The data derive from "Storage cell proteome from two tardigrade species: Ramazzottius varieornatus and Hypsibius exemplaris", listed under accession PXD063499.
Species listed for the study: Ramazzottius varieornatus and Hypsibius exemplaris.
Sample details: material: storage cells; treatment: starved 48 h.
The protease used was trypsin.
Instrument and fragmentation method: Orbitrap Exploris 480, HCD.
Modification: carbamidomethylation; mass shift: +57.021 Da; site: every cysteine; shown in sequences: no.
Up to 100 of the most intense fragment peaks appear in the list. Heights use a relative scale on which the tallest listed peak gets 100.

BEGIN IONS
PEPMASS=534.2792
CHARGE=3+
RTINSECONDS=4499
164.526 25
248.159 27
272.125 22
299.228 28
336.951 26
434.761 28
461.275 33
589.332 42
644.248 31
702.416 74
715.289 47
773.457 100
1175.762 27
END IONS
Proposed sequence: QADEAEALALQNVTK, 0.99
Mods: none
Monoisotopic mass: 1599.8104 Da
Error: +3.3 ppm
Bond coverage: 7 of 14
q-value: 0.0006
Organism: Hypsibius exemplaris
Order not fixed by the main ion series: Q1-E6, N12-V13, T14-K15
Peak annotations: 248.159 -> y2+, 272.125 -> int. AEA, 434.761 -> y8-H2O++, 461.275 -> y4+, 589.332 -> y5+, 644.248 -> b6+, 702.416 -> y6+, 715.289 -> b7+, 773.457 -> y7+